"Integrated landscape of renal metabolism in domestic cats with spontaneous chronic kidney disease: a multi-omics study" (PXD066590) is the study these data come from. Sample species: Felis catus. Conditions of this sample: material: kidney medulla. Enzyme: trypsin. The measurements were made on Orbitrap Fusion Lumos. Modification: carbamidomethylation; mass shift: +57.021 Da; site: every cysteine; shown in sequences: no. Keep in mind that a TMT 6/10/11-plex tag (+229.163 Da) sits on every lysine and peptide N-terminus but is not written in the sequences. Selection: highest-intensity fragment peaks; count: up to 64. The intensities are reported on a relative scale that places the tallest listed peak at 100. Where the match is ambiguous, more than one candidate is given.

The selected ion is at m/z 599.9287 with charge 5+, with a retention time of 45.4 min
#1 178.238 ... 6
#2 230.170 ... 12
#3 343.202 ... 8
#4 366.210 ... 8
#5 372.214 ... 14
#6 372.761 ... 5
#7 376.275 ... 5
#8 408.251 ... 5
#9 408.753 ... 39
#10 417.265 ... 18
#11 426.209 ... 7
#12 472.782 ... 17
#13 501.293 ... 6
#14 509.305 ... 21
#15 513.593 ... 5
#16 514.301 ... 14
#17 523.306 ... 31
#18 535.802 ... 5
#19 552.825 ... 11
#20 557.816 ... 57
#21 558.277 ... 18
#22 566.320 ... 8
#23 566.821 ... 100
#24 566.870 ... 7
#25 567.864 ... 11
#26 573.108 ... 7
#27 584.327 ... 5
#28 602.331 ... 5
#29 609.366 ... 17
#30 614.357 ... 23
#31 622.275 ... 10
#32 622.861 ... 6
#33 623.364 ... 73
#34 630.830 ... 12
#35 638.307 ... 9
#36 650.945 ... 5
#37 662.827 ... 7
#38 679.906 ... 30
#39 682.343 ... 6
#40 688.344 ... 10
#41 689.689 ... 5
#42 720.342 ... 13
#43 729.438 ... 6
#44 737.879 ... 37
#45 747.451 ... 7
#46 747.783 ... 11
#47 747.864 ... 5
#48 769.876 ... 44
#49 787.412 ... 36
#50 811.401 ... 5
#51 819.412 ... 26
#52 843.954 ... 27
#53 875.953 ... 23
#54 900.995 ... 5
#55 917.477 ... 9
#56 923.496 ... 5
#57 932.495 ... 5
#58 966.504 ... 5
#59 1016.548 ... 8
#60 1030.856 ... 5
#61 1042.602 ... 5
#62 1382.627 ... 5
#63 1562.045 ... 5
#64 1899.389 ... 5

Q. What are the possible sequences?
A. KGGDQTSLLVVDKETDHM[Oxidation]YR - 0.99

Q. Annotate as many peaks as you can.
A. 566.82 is b7++ | 623.36 is b8++ | 557.82 is b7-H2O++ | 769.88 is y10++ | 408.75 is b4++ | 737.88 is y10-CH4SO++ | 787.41 is y11-CH4SO++ | 523.31 is b6++ | 679.91 is b9++ | 843.95 is y12-CH4SO++ | 819.41 is y11++ | 614.36 is b8-H2O++ | 875.95 is y12++ | 558.28 is y4-CH4SO+ | 472.78 is b5++ | 514.30 is b6-H2O++ | 720.34 is y9++ | 230.17 is intact tag | 630.83 is y8-CH4SO++ | 622.28 is y4+ | 688.34 is y9-CH4SO++ | 662.83 is y8++ | 729.44 is b10++ | 923.50 is y13-H2O++ | 584.33 is DKE-H2O internal | 602.33 is DKE internal | 932.50 is y13++